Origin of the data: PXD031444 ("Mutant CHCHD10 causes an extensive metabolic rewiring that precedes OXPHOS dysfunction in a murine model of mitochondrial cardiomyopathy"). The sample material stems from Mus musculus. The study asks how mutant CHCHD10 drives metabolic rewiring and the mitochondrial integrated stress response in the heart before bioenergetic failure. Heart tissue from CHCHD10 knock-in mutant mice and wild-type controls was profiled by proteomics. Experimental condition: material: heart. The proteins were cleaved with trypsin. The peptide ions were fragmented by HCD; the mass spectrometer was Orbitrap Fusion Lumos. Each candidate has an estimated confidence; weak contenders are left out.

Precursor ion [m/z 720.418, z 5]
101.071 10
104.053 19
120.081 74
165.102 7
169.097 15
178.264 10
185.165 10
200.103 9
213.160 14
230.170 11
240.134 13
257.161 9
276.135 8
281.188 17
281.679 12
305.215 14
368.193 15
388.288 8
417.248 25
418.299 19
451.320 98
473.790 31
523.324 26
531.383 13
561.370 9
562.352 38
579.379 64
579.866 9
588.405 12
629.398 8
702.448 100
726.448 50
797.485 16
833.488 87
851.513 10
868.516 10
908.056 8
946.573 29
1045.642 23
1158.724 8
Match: LLGNMIVIVLGHHLGK(+304.21)DFTPAAQAAFQK(+304.21) (60%)
Observed mass: 3597.054 Da
Annotated peaks:
- 101.071: immonium Q
- 104.053: immonium M
- 120.081: immonium F
- 240.134: internal PAA
- 281.679: y2-NH3^2
- 305.215: whole tag
- 368.193: internal PAAQ
- 451.320: y1
- 561.370: y2-H2O
- 562.352: y2-NH3
- 579.379: y2
- 726.448: y3
- 797.485: y4
- 868.516: y5